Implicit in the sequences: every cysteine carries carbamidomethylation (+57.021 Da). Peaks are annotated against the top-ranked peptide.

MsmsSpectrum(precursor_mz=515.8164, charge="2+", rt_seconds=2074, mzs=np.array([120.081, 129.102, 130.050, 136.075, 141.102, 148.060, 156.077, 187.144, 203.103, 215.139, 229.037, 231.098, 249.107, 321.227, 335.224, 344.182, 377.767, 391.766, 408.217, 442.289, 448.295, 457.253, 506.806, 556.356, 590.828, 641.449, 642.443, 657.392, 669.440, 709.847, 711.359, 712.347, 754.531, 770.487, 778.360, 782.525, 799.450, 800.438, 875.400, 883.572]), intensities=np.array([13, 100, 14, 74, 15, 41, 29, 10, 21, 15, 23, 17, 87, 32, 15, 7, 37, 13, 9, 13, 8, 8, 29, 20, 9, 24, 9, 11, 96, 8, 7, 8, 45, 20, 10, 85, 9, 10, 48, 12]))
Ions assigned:
y1+: 148.060
y2+: 249.107
b5+: 556.356
b6+: 669.440
b6++: 335.224
b7+: 782.525
b7++: 391.766
b8+: 883.572
b8++: 442.289
y1-H2O+: 130.050
y2-H2O+: 231.098
y3-H2O+: 344.182
a6+: 641.449
a7+: 754.531
p-H2O++: 506.806
int LT-CO: 187.144
int LT: 215.139
Top hit: KRTVALLTE
P(correct): 99%
Modifications: none; Formula: C45H83N13O14; Theoretical neutral mass: 1029.6182 Da; Mass error: +0.0 ppm; Intensity explained: 51%; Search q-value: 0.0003; Source protein: Mitochondrial inner membrane m-AAA protease component AFG3L2 (AFG3L2, Q9Y4W6); Organism: Homo sapiens; Precursor neutral mass: 1029.618 Da; Stretches of unproven order: K1-A5

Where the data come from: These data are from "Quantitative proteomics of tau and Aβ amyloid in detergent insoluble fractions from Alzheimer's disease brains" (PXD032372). Sample source (organism): Homo sapiens. Protease for the digest: Lys-N. The spectra come from Orbitrap Eclipse, and fragmentation was by HCD.